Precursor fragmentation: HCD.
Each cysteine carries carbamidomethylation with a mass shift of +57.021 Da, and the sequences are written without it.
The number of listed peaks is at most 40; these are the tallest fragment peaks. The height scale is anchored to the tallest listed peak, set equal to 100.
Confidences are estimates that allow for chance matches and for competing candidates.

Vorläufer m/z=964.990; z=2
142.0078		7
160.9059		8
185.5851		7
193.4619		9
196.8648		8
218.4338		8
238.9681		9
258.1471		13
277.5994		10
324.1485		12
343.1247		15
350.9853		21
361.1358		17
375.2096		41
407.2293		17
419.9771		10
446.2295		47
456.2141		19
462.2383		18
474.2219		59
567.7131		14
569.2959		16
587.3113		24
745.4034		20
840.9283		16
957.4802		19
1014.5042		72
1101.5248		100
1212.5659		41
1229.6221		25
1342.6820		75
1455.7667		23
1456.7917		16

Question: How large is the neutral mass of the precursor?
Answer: 1927.965 Da, from (m/z − 1.00728) × 2.

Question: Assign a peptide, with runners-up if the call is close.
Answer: TDSGIILQSGPDSPVSPMK, probability 99%

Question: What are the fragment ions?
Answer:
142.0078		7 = n/a
160.9059		8 = n/a
185.5851		7 = n/a
193.4619		9 = n/a
196.8648		8 = n/a
218.4338		8 = n/a
238.9681		9 = n/a
258.1471		13 = SGI internal
277.5994		10 = n/a
324.1485		12 = n/a
343.1247		15 = b4-H2O
350.9853		21 = n/a
361.1358		17 = b4
375.2096		41 = y3
407.2293		17 = n/a
419.9771		10 = n/a
446.2295		47 = a5
456.2141		19 = b5-H2O
462.2383		18 = y4
474.2219		59 = b5
567.7131		14 = n/a
569.2959		16 = b6-H2O
587.3113		24 = b6
745.4034		20 = y7
840.9283		16 = n/a
957.4802		19 = y9
1014.5042		72 = y10
1101.5248		100 = y11
1212.5659		41 = y12-NH3
1229.6221		25 = n/a
1342.6820		75 = y13
1455.7667		23 = y14
1456.7917		16 = n/a